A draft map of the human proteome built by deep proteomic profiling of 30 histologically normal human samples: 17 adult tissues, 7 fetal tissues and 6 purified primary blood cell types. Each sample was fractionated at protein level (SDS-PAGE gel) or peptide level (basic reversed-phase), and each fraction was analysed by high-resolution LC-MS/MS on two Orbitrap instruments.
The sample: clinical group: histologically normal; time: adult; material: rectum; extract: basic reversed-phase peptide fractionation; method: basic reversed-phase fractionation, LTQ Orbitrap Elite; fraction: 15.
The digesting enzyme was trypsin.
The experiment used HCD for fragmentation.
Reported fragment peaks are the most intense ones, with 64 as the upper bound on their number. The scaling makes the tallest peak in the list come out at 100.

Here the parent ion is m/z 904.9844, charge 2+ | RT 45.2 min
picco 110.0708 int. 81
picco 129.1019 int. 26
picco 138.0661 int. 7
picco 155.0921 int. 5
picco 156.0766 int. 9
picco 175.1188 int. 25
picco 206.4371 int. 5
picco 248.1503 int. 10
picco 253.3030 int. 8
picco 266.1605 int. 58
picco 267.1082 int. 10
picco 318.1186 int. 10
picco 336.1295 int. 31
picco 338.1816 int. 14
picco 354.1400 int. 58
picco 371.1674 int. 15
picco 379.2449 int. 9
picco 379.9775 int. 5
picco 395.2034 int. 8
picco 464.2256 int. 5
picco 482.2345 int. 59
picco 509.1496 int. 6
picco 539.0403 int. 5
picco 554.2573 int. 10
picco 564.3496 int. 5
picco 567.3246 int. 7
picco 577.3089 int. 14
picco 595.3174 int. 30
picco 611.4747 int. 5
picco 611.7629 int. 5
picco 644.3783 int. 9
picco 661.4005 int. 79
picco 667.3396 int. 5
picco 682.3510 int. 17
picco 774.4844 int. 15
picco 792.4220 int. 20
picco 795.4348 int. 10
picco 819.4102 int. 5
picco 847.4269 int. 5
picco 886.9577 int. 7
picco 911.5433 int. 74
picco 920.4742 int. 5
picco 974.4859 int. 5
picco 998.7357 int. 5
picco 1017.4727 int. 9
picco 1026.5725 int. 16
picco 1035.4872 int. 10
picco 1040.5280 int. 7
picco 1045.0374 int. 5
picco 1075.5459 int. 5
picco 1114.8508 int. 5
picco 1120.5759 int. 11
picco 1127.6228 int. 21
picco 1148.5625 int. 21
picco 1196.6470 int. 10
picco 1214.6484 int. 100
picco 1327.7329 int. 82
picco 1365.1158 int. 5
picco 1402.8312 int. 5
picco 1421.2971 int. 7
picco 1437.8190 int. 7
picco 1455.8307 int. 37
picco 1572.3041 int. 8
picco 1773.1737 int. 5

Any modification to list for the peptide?
The answer is no.

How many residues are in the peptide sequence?
The peptide is 15 residues long.

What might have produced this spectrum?
SEHKLSTDHIPILYR (0.99)

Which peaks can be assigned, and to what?
110.0708: H immonium
175.1188: y1
266.1605: int(HK)
267.1082: int(EH)
336.1295: b3-H2O
338.1816: y2
354.1400: b3
379.2449: int(HKL)
395.2034: int(EHK)
464.2256: b4-H2O
482.2345: b4
564.3496: y4
567.3246: a5
577.3089: b5-H2O
595.3174: b5
644.3783: y5-NH3
661.4005: y5
682.3510: b6
774.4844: y6
911.5433: y7
1017.4727: b9-H2O
1026.5725: y8
1035.4872: b9
1120.5759: a10
1127.6228: y9
1148.5625: b10
1196.6470: y10-H2O
1214.6484: y10
1327.7329: y11
1437.8190: y12-H2O
1455.8307: y12